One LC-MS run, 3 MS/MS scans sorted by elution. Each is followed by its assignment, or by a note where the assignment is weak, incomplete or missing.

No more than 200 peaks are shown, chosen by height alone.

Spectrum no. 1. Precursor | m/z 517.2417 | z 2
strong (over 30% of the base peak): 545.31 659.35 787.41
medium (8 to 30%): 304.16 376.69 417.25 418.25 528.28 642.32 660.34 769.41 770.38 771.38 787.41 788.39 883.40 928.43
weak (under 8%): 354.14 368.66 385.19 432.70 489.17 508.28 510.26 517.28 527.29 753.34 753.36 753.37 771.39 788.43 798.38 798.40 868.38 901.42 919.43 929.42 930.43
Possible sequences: {"N[Deamidated]MQNQLER": "95%"}
Monoisotopic mass: 1032.4658 Da; Cleavages seen: 5 of 7; Protein match: Virion protein (A0A6M4B745)
Fragment matches:
ion	m/z
y2	304.16
y3	417.25
y4	545.31
y5	659.35
y6	787.41
y4-H2O	527.29
y4-NH3	528.28
y5-NH3	642.32
y6-H2O	769.41
y6-NH3	770.38
y7-NH3	901.42

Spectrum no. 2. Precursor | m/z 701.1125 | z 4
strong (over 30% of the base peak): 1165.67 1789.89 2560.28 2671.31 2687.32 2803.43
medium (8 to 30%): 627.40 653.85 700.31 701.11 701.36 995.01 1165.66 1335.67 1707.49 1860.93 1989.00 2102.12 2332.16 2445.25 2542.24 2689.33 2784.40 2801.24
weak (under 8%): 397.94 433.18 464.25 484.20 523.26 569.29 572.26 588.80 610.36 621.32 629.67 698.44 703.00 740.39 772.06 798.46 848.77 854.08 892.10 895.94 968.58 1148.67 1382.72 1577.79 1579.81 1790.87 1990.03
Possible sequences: {"LQDLDDIKAPDGVDIEHNDAPGLK[Carbamidomethyl]R": "70%"}
Fragment matches:
ion	m/z
y5	627.40
y6	698.44
y8 2+	464.25
y11 2+	653.85
y16	1789.89
y17	1860.93
y18	1989.00
y18 2+	995.01
y19	2102.12
y21	2332.16
y22	2445.25
y23	2560.28
y10-NH3 2+	588.80
y23-H2O	2542.24
y24-NH3	2671.31
y24-H2O 2+	1335.67
precursor 4+	701.11
precursor 4+ isotope	701.36

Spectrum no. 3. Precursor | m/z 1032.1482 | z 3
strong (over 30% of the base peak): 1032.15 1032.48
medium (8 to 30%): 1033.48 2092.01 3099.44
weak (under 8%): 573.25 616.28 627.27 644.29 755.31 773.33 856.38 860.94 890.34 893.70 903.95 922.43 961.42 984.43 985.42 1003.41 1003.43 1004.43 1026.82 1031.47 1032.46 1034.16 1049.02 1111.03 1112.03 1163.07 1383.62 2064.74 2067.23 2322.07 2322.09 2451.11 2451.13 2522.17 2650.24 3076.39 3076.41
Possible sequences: {"LTDDQAETEPGM[Oxidation]SPE[Methyl]NLAEFEKAGAQSAK": "10%", "LTDDQAETEPGM[Oxidation]SPENLAE[Methyl]FEKAGAQSAK": "10%", "LTDDQAETEPGM[Oxidation]SPENLAEFE[Methyl]KAGAQSAK": "10%"}
Too few site-determining ions to place the modification firmly.
Fragment matches under the best match:
ion	m/z
y20	2092.01
y21 2+	1111.03
y22	2322.09
y23	2451.13
y24	2522.17
y25	2650.24
b5	573.25
b6	644.29
b7	773.33
b9	1003.43
b7-H2O	755.31
b8-H2O	856.38
b9-H2O	985.42
precursor 3+	1032.15
b9 isotope	1004.43
precursor 3+ isotope	1032.48

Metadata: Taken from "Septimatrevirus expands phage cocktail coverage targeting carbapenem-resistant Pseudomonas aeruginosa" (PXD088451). Protein cleavage by trypsin. Spectra from timsTOF HT.